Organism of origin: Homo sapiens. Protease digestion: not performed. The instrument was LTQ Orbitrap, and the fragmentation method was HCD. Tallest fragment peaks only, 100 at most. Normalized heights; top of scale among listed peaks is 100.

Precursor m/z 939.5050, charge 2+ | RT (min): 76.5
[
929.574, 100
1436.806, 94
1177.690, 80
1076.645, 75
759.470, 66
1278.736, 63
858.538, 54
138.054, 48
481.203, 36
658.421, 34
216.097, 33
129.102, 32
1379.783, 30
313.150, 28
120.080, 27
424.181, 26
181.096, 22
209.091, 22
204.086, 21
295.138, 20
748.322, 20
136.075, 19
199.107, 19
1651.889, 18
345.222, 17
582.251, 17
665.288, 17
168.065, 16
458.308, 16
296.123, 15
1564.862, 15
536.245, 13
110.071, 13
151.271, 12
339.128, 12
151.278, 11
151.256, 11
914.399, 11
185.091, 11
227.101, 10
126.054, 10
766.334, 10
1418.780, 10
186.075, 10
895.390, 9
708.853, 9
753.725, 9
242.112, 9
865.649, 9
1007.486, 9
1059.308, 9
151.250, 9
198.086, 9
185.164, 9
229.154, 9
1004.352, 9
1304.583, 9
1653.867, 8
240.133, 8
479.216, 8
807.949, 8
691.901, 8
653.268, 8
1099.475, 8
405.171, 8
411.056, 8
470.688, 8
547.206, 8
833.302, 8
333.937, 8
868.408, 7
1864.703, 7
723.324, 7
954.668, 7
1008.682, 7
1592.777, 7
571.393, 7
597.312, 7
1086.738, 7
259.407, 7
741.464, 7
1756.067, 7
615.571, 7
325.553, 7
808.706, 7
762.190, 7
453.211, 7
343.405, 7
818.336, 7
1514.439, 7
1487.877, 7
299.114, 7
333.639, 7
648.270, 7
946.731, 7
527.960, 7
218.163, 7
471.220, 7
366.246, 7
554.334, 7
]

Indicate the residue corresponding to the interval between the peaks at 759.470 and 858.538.
The interval measures 99.068 and matches valine (V), residue mass 99.068.

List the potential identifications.
EPSQGTTTFAVTSILRVA [0.99]

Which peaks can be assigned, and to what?
  345.222 y3
  458.308 y4
  571.393 y5
  658.421 y6
  759.470 y7
  858.538 y8
  929.574 y9
  1076.645 y10
  1177.690 y11
  1278.736 y12
  1379.783 y13
  1436.806 y14
  1564.862 y15
  1651.889 y16
  227.101 b2
  741.464 y7-H2O
  209.091 b2-H2O
  296.123 b3-H2O
  424.181 b4-H2O
  481.203 b5-H2O
  582.251 b6-H2O
  199.107 a2
  185.091 internal-PS
  198.086 internal-SQ-H2O
  216.097 internal-SQ
  295.138 internal-PSQ-H2O
  313.150 internal-PSQ
  471.220 internal-PSQGT
  120.080 imm(F)

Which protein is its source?
Immunoglobulin heavy constant alpha 1 (IGHA1, P01876), residues 284 to 301.